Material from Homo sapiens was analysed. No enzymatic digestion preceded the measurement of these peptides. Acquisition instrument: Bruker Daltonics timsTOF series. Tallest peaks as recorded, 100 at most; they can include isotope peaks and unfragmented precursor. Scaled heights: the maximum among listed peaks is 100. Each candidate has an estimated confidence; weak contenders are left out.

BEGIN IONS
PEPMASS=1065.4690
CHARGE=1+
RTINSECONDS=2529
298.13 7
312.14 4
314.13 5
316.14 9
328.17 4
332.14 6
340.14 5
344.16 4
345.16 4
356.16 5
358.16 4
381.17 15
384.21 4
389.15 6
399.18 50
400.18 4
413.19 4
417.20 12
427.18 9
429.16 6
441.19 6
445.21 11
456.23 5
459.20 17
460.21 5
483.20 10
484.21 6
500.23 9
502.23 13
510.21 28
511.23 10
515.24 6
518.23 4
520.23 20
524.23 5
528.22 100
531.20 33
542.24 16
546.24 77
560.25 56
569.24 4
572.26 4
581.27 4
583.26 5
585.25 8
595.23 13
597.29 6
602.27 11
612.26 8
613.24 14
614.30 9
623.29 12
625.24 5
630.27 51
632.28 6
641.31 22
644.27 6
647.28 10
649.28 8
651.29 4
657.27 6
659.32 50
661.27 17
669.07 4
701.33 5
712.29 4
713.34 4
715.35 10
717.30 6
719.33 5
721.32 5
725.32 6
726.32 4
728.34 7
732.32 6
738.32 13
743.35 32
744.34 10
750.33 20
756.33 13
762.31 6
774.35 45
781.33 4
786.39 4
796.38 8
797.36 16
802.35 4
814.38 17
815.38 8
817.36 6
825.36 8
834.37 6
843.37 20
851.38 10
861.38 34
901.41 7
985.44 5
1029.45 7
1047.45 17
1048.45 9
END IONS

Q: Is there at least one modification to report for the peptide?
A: Negative.

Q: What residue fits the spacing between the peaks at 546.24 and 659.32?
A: That is a gap of 113.08, so it matches leucine or isoleucine (L/I) (residue mass 113.08).

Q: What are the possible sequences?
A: DVTTELDSW, near certain

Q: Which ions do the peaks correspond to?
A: 316.14 b3 | 340.14 internal-ELD-H2O | 358.16 internal-ELD | 389.15 y3-H2O | 399.18 b4-H2O | 400.18 b4-H2O isotope | 417.20 b4 | 459.20 internal-TELD | 460.21 internal-TELD isotope | 502.23 y4-H2O | 520.23 y4 | 528.22 b5-H2O | 546.24 b5 | 641.31 b6-H2O | 649.28 y5 | 659.32 b6 | 732.32 y6-H2O | 750.33 y6 | 756.33 b7-H2O | 774.35 b7 | 843.37 b8-H2O | 851.38 y7 | 861.38 b8 | 1047.45 prec-H2O | 1048.45 prec-H2O isotope